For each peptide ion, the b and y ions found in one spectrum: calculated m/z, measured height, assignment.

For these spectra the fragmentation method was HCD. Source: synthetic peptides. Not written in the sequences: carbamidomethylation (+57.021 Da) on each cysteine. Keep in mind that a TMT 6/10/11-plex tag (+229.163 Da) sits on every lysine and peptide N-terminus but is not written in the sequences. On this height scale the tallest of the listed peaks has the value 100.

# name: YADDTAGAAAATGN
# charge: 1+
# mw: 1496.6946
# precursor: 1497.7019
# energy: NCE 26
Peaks
694.325; 100 (b4)
1136.542; 88 (b10)
1065.505; 82 (b9)
1207.579; 77 (b11)
994.468; 73 (b8)
579.298; 64 (b3)
866.409; 55 (b6)
1308.627; 33 (b12)
795.372; 29 (b5)
923.431; 28 (b7)
1365.648; 17 (b13)
464.271; 16 (b2)
393.234; 10 (b1)

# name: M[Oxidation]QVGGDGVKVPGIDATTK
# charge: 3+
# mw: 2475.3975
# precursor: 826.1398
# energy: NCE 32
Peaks
723.413; 100 (b10++)
822.508; 100 (y12++)
1031.593; 88 (y8)
649.408; 50 (y4)
673.879; 50 (b9++)
833.402; 25 (b6)
914.506; 25 (b14++)
937.043; 25 (y15++)
376.276; 12 (y1)
477.323; 12 (y2)
516.300; 12 (y8++)
744.464; 12 (y10++)
764.435; 12 (y5)

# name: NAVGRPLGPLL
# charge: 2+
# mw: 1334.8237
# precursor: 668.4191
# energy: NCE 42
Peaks
415.250; 100 (b2)
514.319; 88 (b3)
344.213; 87 (b1)
609.397; 54 (y6)
342.239; 44 (y3)
364.224; 33 (b5++)
399.260; 32 (y4)
571.340; 32 (b4)
992.625; 27 (y10)
921.588; 23 (y9)
822.520; 22 (y8)
245.186; 21 (y2)
546.330; 18 (b9++)
497.803; 17 (b8++)
994.600; 13 (b8)
469.293; 9 (b7++)
602.872; 9 (b10++)
727.441; 7 (b5)
412.751; 6 (b6++)
132.102; 5 (y1)
824.494; 4 (b6)
512.344; 2 (y5)
765.498; 2 (y7)
937.578; 2 (b7)
1091.652; 2 (b9)

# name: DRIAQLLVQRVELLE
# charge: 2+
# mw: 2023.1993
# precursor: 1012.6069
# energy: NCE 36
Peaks
840.512; 100 (y14++)
825.996; 57 (b12++)
939.080; 37 (b14++)
711.941; 27 (b10++)
882.538; 21 (b13++)
345.197; 18 (b1)
501.298; 17 (b2)
261.145; 11 (y2)
520.327; 10 (b7++)
1138.715; 9 (b8)
1523.916; 9 (y13)
569.861; 7 (b8++)
633.890; 7 (b9++)
813.478; 7 (b5)
1039.646; 7 (b7)
1098.652; 7 (y9)
1211.736; 7 (y10)
685.419; 6 (b4)
614.382; 5 (b3)
886.499; 4 (y7)